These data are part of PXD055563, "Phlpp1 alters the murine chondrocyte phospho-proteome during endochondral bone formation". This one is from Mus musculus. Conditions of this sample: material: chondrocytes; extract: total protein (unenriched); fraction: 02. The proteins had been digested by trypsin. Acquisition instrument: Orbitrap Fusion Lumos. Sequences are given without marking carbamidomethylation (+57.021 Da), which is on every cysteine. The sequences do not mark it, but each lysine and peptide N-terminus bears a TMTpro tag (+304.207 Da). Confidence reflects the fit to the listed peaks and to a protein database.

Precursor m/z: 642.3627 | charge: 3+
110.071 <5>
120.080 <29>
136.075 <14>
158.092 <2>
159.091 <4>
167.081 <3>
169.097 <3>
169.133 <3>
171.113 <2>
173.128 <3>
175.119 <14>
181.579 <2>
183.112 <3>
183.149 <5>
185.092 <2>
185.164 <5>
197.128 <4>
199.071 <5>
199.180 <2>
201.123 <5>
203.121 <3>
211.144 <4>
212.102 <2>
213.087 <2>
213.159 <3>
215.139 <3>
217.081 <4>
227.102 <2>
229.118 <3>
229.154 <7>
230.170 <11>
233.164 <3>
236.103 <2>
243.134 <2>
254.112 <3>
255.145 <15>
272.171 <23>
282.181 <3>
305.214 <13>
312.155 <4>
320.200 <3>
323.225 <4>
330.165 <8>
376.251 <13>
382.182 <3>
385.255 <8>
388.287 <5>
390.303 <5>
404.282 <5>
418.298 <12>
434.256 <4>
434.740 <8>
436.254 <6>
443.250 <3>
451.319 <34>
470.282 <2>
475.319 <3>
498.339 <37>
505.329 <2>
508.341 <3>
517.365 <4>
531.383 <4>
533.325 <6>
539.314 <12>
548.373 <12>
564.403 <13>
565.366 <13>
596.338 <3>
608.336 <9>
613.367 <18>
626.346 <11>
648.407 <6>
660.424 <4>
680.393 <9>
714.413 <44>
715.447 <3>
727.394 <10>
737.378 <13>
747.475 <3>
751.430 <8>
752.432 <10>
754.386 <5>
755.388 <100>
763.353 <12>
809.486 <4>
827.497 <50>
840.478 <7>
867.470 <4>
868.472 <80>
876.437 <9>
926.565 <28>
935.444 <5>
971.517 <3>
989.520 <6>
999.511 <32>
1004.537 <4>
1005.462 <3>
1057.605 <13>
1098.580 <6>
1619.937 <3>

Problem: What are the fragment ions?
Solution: 136.075 -> imm(Y), 158.092 -> y1-NH3, 175.119 -> y1, 183.149 -> internal LP-CO, 185.164 -> internal VL-CO, 197.128 -> internal LT-H2O, 199.071 -> internal SE-H2O, 201.123 -> internal DL-CO, 211.144 -> internal LP, 213.159 -> internal VL, 215.139 -> internal LT, 217.081 -> internal SE, 229.118 -> internal DL, 243.134 -> internal EL, 255.145 -> y2-NH3, 272.171 -> y2, 305.214 -> tag ion, 312.155 -> internal SEL-H2O, 330.165 -> internal SEL, 376.251 -> b1, 385.255 -> y3, 443.250 -> internal LTDL, 498.339 -> y4, 539.314 -> b2, 596.338 -> y5-NH3, 608.336 -> b3-H2O, 613.367 -> y5, 626.346 -> b3, 714.413 -> y6, 727.394 -> a4, 737.378 -> b4-H2O, 755.388 -> b4, 809.486 -> y7-H2O, 827.497 -> y7, 840.478 -> a5, 868.472 -> b5, 926.565 -> y8, 971.517 -> a6, 999.511 -> b6, 1057.605 -> y9, 1098.580 -> b7

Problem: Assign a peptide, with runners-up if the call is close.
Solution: AYSELMVLTDLLPR, probability 99%